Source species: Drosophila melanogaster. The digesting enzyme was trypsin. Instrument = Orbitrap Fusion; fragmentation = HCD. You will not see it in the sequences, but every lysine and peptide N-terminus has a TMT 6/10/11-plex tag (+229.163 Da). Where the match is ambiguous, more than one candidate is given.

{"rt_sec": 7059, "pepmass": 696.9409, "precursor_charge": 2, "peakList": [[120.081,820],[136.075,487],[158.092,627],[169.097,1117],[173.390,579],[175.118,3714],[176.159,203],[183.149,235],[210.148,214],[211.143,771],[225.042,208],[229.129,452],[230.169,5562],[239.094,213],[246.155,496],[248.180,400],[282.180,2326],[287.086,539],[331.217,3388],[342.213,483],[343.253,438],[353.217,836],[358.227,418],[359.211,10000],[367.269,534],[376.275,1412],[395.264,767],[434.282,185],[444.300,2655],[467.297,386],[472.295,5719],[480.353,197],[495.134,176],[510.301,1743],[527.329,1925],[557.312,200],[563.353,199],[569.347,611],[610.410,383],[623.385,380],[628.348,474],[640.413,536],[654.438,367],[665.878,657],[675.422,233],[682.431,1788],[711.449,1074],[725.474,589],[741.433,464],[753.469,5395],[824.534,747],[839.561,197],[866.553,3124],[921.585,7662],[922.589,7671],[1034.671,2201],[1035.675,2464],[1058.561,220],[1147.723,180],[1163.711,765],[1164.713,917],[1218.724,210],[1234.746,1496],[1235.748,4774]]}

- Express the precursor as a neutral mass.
  The m/z less the proton mass (1.00728), all multiplied by 2, is 1391.867 Da.

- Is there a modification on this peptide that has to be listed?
  No modification to report.

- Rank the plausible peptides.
  ELPLALPALAR - secure

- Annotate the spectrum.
  y(1) at 175.118 | y(2) at 246.155 | y(5) at 527.329 | y(6) at 640.413 | y(7) at 711.449 | y(8) at 824.534 | y(9) at 921.585 | y(10) at 1034.671 | b(1) at 359.211 | b(2) at 472.295 | b(3) at 569.347 | b(4) at 682.431 | b(5) at 753.469 | b(6) at 866.553 | b(9) at 1147.723 | y(1)-NH3 at 158.092 | y(2)-NH3 at 229.129 | y(3)-NH3 at 342.213 | y(5)-NH3 at 510.301 | y(6)-NH3 at 623.385 | a(1) at 331.217 | a(2) at 444.300 | a(4) at 654.438 | a(5) at 725.474 | int(PA) at 169.097 | int(LP-CO) at 183.149 | int(LP) at 211.143 | int(PLA) at 282.180 | int(ALPA) at 353.217 | int(LPLA) at 395.264 | int(PLALPA) at 563.353 | cleaved tag at 230.169 | y(9) M+1 at 922.589 | y(10) M+1 at 1035.675